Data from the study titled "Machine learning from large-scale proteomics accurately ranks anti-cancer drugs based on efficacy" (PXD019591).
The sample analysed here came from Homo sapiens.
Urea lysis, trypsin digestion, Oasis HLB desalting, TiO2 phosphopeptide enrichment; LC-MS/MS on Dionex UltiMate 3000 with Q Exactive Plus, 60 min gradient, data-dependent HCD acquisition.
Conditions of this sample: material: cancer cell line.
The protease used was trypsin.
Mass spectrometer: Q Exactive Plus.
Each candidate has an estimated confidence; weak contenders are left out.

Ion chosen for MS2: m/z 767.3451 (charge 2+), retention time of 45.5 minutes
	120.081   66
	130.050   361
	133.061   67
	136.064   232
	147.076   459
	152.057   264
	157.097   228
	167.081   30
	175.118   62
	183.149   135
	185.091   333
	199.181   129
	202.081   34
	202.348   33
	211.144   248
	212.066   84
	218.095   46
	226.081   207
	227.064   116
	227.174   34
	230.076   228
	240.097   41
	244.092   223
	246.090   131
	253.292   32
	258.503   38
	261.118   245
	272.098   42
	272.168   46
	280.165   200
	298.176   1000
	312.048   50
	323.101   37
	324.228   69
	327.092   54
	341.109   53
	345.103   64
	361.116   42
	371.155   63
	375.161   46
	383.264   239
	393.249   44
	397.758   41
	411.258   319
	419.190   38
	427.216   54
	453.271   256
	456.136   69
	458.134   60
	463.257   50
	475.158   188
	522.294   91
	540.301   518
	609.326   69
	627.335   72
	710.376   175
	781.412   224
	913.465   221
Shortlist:
  SPLIESTANMDNNQ, 0.99
Mods: none
Chemical formula: C61H100N18O26S
Theoretical neutral mass: 1532.6777 Da
Error: -1.3 ppm
Cleavages seen: 9 of 13
Protein: Protein phosphatase 1 regulatory subunit 12A (PPP1R12A, O14974)
Taxon: Homo sapiens
Peptide ends: one end was not made by the enzyme
Stretches of unproven order: S1-P2, T7-N9, M10-D11
Peaks accounted for: 130.05 y1-NH3 | 147.08 y1 | 157.10 a2 | 167.08 b2-H2O | 183.15 PL-CO internal | 185.09 b2 | 199.18 LI-CO internal | 202.08 DN-CO internal | 211.14 PL internal | 218.10 NM-CO internal | 227.17 LI internal | 230.08 DN internal | 244.09 y2-NH3 | 246.09 NM internal | 261.12 y2 | 280.17 b3-H2O | 298.18 b3 | 324.23 PLI internal | 361.12 NMD internal | 375.16 y3 | 383.26 a4 | 393.25 b4-H2O | 411.26 b4 | 453.27 PLIE internal | 475.16 NMDN internal | 522.29 b5-H2O | 540.30 b5 | 609.33 b6-H2O | 627.34 b6 | 710.38 b7-H2O | 781.41 b8-H2O | 913.47 b9